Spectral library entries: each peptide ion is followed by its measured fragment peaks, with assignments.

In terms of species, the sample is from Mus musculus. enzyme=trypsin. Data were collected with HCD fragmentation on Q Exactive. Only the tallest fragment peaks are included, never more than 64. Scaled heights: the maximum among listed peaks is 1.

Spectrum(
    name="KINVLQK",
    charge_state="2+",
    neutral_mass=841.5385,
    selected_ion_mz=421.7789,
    data=[(86.097, 1.000, "immonium L/I"), (84.081, 0.834, "immonium K-NH3"), (129.103, 0.799, "y1-H2O"), (72.081, 0.350, "immonium V"), (147.113, 0.262, "y1"), (185.165, 0.253), (70.066, 0.243), (110.072, 0.230), (136.076, 0.205), (84.045, 0.190, "immonium Q-NH3"), (632.326, 0.181), (102.055, 0.177), (128.095, 0.167), (101.071, 0.147, "immonium Q"), (130.087, 0.145, "y1-NH3"), (175.119, 0.139), (601.367, 0.116, "y5"), (413.268, 0.105, "p-NH3++"), (213.160, 0.100), (104.053, 0.096), (714.456, 0.087, "y6"), (455.269, 0.086), (275.173, 0.085, "y2"), (156.089, 0.082), (369.225, 0.078), (197.165, 0.076), (258.144, 0.075, "y2-NH3"), (731.393, 0.073), (235.109, 0.068), (197.129, 0.066), (214.118, 0.065), (120.081, 0.064), (101.108, 0.063, "a1"), (92.168, 0.062), (327.203, 0.061, "int(INV)"), (74.061, 0.060), (215.139, 0.058), (413.737, 0.058), (112.087, 0.053), (388.256, 0.050, "y3"), (630.395, 0.045), (488.259, 0.045), (193.098, 0.043), (438.277, 0.041, "b4-NH3"), (226.083, 0.041), (266.126, 0.040), (240.135, 0.040), (363.186, 0.039), (175.087, 0.039), (158.092, 0.038), (291.167, 0.037), (129.066, 0.037), (186.124, 0.037), (228.135, 0.036), (257.161, 0.036, "y2-H2O"), (230.625, 0.036), (87.056, 0.036, "immonium N"), (387.672, 0.035), (88.040, 0.035), (568.374, 0.033), (159.113, 0.031), (173.129, 0.030), (378.655, 0.030), (143.118, 0.029)]
)
Assignment confidence: 0.98